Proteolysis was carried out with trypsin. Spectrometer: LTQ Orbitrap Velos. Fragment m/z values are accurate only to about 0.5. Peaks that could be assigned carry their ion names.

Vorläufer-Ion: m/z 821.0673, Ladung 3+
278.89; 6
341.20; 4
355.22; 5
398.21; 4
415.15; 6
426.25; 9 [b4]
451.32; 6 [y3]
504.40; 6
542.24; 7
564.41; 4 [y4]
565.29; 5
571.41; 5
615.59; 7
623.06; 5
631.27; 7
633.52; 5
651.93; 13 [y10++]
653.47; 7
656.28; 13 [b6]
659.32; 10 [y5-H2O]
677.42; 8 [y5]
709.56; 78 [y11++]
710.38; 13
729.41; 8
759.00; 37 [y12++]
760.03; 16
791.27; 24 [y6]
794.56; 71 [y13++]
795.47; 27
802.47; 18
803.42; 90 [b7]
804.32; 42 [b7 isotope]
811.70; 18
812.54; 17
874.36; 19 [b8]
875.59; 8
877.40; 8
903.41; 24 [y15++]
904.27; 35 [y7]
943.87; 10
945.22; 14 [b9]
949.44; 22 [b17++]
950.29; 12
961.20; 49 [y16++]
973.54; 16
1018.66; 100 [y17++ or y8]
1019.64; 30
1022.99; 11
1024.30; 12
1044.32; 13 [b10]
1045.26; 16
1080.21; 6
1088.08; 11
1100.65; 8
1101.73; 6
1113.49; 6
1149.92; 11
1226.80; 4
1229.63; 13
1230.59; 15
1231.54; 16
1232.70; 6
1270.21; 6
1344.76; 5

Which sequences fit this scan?
  [Gln->pyro-Glu]-QSNLDDFAAVDM[Oxidation]HNINLIYLR 0.99